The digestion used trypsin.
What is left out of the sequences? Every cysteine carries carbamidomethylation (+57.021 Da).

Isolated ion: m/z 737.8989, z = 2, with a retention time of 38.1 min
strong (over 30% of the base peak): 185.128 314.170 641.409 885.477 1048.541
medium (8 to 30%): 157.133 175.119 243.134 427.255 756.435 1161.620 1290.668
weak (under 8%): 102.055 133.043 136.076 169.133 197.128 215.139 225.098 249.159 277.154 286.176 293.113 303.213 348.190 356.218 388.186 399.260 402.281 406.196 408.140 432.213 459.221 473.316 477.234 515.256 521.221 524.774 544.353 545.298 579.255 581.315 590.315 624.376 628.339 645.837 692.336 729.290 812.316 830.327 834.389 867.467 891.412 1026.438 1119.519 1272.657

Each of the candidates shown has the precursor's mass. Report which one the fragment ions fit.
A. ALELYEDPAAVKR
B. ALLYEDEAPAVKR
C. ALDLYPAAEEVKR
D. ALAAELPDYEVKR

A, sequence ALELYEDPAAVKR. b and y ion matches: 19 for A, 11 for B, 6 for C and 6 for D.

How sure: 0.99
Interpreted peaks:
mz,ion
175.119,y1
303.213,y2
402.281,y3
473.316,y4
544.353,y5
641.409,y6
756.435,y7
885.477,y8
1048.541,y9
524.774,y9^2
1161.620,y10
581.315,y10^2
1290.668,y11
645.837,y11^2
185.128,b2
314.170,b3
427.255,b4
590.315,b5
834.389,b7
624.376,y6-NH3
867.467,y8-H2O
1272.657,y11-H2O
157.133,a2
286.176,a3
399.260,a4
215.139,internal LE-CO
243.134,internal LE
249.159,internal LY-CO
277.154,internal LY
293.113,internal YE
356.218,internal LEL
388.186,internal ELY-H2O
406.196,internal ELY
408.140,internal YED
521.221,internal LYED
102.055,Imm-E
136.076,Imm-Y